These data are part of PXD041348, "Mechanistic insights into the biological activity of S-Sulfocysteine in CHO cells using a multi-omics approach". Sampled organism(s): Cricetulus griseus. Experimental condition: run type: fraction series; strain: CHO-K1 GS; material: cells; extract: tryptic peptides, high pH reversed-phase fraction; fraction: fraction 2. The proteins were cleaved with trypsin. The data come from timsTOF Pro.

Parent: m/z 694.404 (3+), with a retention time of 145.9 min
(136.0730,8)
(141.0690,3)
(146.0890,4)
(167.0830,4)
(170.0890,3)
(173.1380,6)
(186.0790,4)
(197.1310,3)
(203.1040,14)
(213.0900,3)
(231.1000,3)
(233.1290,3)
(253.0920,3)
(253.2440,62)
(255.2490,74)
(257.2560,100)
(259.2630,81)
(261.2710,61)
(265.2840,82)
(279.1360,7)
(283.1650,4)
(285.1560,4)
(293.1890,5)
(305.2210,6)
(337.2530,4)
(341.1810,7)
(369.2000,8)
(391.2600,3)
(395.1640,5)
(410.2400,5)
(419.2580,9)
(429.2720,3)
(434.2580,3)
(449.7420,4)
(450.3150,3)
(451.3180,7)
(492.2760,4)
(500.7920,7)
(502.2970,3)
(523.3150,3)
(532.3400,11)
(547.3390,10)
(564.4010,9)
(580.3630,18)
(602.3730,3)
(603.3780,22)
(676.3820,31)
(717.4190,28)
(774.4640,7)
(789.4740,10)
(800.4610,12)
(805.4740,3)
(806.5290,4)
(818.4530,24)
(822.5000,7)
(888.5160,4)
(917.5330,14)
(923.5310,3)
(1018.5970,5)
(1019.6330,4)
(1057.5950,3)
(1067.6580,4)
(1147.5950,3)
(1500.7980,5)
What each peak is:
mz,ion
451.3180,y1 +K[+304.2071]
564.4010,y2 +L
822.5000,y4 +EE
923.5310,y5 +T
434.2580,b1 +[+304.2071]-E
547.3390,b2 +I
676.3820,b3 +E
789.4740,b4 +I
917.5330,b5 +Q
805.4740,y4-17
1018.5970,y6-18
1500.7980,b10-17
Likeliest peptide: [+304.2071]-EIEIQQLTEELK[+304.2071]
Match confidence: high
PTMs: a TMTpro tag on the N-terminus and a TMTpro tag on K12; Chemical formula: C80[13C]14H159N17[15N]4O30; Calculated mass: 2080.1913 Da; Backbone bonds with an ion: 9 of 11; Observed mass: 2080.190 Da